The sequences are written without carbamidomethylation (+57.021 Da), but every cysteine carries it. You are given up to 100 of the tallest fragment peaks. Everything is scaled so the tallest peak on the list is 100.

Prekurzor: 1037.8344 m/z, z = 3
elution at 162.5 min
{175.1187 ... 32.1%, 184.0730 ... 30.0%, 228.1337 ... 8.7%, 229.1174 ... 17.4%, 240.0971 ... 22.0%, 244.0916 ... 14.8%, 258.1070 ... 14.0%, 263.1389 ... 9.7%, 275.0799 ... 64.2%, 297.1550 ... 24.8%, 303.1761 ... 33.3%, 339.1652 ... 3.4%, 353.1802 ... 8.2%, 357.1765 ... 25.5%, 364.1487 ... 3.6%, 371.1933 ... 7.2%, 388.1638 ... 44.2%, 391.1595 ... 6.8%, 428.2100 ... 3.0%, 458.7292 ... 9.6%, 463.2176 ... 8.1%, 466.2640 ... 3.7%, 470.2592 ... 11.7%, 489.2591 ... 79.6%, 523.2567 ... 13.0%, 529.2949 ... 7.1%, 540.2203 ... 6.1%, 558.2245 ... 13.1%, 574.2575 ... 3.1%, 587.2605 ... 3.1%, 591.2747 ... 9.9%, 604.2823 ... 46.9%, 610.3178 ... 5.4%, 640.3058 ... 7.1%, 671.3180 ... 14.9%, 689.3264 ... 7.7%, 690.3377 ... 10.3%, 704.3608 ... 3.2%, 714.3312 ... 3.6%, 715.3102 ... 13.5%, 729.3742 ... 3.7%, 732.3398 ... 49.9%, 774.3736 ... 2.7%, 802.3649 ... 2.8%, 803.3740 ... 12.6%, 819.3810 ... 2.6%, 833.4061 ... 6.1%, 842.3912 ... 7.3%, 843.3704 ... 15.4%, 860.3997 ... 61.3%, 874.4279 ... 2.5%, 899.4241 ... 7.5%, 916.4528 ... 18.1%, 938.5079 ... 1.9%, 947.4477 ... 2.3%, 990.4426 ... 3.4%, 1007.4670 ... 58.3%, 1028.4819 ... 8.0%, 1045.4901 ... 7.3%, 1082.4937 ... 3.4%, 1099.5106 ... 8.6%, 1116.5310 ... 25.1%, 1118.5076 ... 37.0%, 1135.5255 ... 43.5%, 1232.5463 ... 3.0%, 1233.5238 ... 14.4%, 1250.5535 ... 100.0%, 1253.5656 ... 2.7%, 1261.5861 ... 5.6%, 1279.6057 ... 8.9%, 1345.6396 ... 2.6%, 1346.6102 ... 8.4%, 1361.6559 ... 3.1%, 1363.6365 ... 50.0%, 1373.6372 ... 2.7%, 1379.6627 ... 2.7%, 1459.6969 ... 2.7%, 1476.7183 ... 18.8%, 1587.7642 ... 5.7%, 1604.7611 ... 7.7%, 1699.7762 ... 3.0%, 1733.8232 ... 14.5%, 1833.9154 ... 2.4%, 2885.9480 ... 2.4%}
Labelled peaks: 175.1187 -> y1 +R; 303.1761 -> y2 +Q; 489.2591 -> y3 +W; 604.2823 -> y4 +D; 732.3398 -> y5 +Q; 860.3997 -> y6 +Q; 1007.4670 -> y7 +F; 1135.5255 -> y8 +Q; 1250.5535 -> y9 +D; 1363.6365 -> y10 +I; 1476.7183 -> y11 +L; 1733.8232 -> y13 +EQ; 275.0799 -> b2 +NC; 388.1638 -> b3 +I; 689.3264 -> b6 +TSL; 803.3740 -> b7 +N; 916.4528 -> b8 +L; 1045.4901 -> b9 +E; 1116.5310 -> b10 +A; 1279.6057 -> b11 +Y; 587.2605 -> y4-NH3; 714.3312 -> y5-H2O; 715.3102 -> y5-NH3; 842.3912 -> y6-H2O; 843.3704 -> y6-NH3; 990.4426 -> y7-NH3; 1118.5076 -> y8-NH3; 1232.5463 -> y9-H2O; 1233.5238 -> y9-NH3; 1346.6102 -> y10-NH3; 1459.6969 -> y11-NH3; 1587.7642 -> y12-NH3; 671.3180 -> b6-H2O; 899.4241 -> b8-NH3; 1099.5106 -> b10-NH3; 1261.5861 -> b11-H2O; 228.1337 -> internal-LN; 229.1174 -> internal-VE; 240.0971 -> internal-EQ-H2O; 244.0916 -> internal-DQ; 258.1070 -> internal-EQ; 263.1389 -> internal-YV; 339.1652 -> internal-NLE-H2O; 353.1802 -> internal-EQL-H2O; 357.1765 -> internal-NLE; 364.1487 -> internal-EAY; 371.1933 -> internal-EQL; 391.1595 -> internal-DQF; 428.2100 -> internal-NLEA; 463.2176 -> internal-EAYV; 470.2592 -> internal-LNLE
Matches:
1) NCITSLNLEAYVEQLIDQFQQDWQR (high)
PTMs: only the fixed ones | Theoretical neutral mass: 3110.4767 Da | Mass error: +1.5 ppm | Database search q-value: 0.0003 | Organism: Salmo salar | Order not shown by the fragments: N1-C2, T4-L6, E13-Q14

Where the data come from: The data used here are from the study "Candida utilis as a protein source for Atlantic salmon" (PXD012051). The specimen is from Salmo salar. Recorded for this sample: material: blood plasma. The sample was digested using trypsin. Which instrument? Q Exactive.